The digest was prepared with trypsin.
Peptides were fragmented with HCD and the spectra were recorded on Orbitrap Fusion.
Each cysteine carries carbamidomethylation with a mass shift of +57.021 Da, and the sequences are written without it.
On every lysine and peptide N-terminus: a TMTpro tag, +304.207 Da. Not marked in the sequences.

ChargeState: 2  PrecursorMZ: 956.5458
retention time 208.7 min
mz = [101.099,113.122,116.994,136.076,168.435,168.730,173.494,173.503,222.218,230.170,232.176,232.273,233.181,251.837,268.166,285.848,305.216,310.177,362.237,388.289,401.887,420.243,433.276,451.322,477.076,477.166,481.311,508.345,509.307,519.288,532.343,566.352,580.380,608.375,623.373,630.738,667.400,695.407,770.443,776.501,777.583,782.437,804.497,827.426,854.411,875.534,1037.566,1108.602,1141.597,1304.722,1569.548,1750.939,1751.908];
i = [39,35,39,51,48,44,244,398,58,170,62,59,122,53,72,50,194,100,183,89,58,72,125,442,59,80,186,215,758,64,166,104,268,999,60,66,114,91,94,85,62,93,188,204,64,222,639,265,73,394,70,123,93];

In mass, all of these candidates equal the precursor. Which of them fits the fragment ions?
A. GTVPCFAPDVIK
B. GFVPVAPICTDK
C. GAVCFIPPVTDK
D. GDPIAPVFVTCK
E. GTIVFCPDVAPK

B

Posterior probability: 99%
Ion assignments: {"268.17": "internal PVA", "305.22": "whole tag", "362.24": "b1+", "451.32": "y1+", "481.31": "a2+", "509.31": "b2+", "519.29": "y6++", "566.35": "y2+", "580.38": "a3+", "608.38": "b3+", "667.40": "y3+", "776.50": "a5+", "804.50": "b5+", "827.43": "y4+", "875.53": "b6+", "1037.57": "y6+", "1108.60": "y7+", "1304.72": "y9+"}